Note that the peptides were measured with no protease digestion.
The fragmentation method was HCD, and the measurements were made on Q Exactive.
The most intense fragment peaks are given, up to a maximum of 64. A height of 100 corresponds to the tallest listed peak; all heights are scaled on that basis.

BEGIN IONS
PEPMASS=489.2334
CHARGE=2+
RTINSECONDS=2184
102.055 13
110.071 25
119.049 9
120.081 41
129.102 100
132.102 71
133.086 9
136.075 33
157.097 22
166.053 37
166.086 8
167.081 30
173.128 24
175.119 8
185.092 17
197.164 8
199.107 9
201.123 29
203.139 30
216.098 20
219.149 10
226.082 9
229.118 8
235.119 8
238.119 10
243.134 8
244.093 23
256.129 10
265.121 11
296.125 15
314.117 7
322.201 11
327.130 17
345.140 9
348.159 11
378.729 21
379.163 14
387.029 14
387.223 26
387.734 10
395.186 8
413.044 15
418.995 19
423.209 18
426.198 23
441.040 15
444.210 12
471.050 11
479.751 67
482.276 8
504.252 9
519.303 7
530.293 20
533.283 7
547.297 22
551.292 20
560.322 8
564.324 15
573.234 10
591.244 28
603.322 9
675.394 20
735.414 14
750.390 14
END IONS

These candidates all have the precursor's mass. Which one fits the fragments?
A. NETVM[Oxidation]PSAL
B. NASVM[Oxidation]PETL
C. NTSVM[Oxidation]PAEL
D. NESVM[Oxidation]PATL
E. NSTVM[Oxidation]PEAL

The answer is A. b and y ions with a match: 7 for A, 1 for B, 2 for C, 2 for D and 2 for E.

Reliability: near certain
Assigned peaks: y1+ at 132.102, y2+ at 203.139, y4+ at 387.223, b2+ at 244.093, b3+ at 345.140, b4+ at 444.210, b5+ at 591.244, b2-H2O+ at 226.082, b3-H2O+ at 327.130, b4-H2O+ at 426.198, b5-H2O+ at 573.234, a2+ at 216.098, internal-PSA-H2O at 238.119, internal-PSA at 256.129, internal-TVM[Oxidation] at 348.159, imm(E) at 102.055